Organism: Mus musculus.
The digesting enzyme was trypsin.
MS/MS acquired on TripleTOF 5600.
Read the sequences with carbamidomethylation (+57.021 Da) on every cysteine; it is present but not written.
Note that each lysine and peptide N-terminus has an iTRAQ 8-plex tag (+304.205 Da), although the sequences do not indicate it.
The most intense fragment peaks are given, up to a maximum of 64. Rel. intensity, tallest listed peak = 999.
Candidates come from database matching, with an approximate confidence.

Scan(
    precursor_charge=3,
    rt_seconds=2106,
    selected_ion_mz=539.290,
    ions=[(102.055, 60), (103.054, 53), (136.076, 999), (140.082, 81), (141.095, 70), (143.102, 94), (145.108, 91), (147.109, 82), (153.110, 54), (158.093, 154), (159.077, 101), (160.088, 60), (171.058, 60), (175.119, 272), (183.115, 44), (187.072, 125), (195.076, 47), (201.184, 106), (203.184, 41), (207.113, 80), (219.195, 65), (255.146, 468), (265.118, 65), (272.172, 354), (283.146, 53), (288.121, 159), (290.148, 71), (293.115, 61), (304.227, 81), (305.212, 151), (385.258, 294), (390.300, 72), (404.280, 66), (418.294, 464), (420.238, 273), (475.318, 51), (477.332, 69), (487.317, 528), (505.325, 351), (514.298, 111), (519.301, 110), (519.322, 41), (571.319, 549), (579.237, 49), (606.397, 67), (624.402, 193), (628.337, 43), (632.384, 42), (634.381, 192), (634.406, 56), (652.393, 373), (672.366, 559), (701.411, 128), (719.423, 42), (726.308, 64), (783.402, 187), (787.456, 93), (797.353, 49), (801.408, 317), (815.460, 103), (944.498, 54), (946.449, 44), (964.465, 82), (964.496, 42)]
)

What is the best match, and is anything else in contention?
LSFYETGEIPR (secure)

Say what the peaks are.
175.119 -> y1 | 272.172 -> y2 | 385.258 -> y3 | 514.298 -> y4 | 571.319 -> y5 | 672.366 -> y6 | 801.408 -> y7 | 964.465 -> y8 | 418.294 -> b1 | 505.325 -> b2 | 652.393 -> b3 | 815.460 -> b4 | 944.498 -> b5 | 158.093 -> y1-NH3 | 255.146 -> y2-NH3 | 783.402 -> y7-H2O | 946.449 -> y8-H2O | 487.317 -> b2-H2O | 634.381 -> b3-H2O | 390.300 -> a1 | 477.332 -> a2 | 624.402 -> a3 | 159.077 -> internal TG | 187.072 -> internal GE | 265.118 -> internal YE-CO | 288.121 -> internal ETG | 293.115 -> internal YE | 102.055 -> imm. E | 136.076 -> imm. Y | 305.212 -> tag ion